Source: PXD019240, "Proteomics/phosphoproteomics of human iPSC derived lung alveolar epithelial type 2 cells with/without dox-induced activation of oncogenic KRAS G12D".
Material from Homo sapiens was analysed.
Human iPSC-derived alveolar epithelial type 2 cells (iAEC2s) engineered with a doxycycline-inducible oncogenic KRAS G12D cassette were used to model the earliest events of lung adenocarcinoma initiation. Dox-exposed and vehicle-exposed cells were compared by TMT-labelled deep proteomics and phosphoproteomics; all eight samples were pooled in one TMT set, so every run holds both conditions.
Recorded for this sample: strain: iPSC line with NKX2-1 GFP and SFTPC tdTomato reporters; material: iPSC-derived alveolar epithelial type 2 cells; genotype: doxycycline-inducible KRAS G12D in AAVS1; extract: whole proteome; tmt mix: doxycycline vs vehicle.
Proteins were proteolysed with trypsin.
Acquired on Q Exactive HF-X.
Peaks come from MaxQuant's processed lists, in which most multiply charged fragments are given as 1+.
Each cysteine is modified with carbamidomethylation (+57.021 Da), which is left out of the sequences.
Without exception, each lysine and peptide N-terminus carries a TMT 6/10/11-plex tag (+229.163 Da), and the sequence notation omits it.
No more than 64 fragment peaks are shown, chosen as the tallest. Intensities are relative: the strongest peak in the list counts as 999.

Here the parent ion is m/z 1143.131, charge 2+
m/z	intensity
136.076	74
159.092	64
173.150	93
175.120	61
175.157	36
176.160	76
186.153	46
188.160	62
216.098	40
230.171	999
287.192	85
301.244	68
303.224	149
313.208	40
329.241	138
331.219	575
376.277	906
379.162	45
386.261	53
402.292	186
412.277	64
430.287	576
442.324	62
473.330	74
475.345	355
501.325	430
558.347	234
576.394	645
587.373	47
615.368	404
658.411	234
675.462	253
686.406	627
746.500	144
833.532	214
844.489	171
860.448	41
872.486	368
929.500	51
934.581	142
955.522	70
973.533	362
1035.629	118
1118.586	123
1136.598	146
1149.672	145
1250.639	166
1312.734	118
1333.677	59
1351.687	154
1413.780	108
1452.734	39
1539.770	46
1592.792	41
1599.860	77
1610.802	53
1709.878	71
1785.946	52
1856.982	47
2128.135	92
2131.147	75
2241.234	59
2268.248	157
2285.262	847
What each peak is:
ion	m/z
y1 +K	376.277
y2 +V	475.345
y3 +T	576.394
y4 +V	675.462
y5 +A	746.500
y6 +S	833.532
y7 +T	934.581
y8 +T	1035.629
y9 +N	1149.672
y10 +Y	1312.734
y11 +T	1413.780
y12 +W	1599.860
b1 +T	331.219
b2 +V	430.287
b3 +A	501.325
b4 +G	558.347
b5 +G	615.368
b6 +A	686.406
b7 +W	872.486
b8 +T	973.533
b9 +Y	1136.598
b10 +N	1250.639
b11 +T	1351.687
b12 +T	1452.734
b13 +S	1539.770
b14 +A	1610.802
b15 +V	1709.878
b2-H2O	412.277
b8-H2O	955.522
b9-H2O	1118.586
b11-H2O	1333.677
b14-H2O	1592.792
a1	303.224
a2	402.292
a3	473.330
a5	587.373
a6	658.411
a7	844.489
prec	2285.262
int(NT)	216.098
int(TYN)	379.162
Imm-Y	136.076
Imm-W	159.092
tag ion	230.171
First choice: TVAGGAWTYNTTSAVTVK, high, 99%
Chemical formula: C97[13C]8H167N23[15N]2O31
Theoretical neutral mass: 2284.2469 Da
Explained intensity: 89%
Cleavages seen: 17 of 17
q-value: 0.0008
Protein: Large ribosomal subunit protein eL43 (RPL37A, P61513)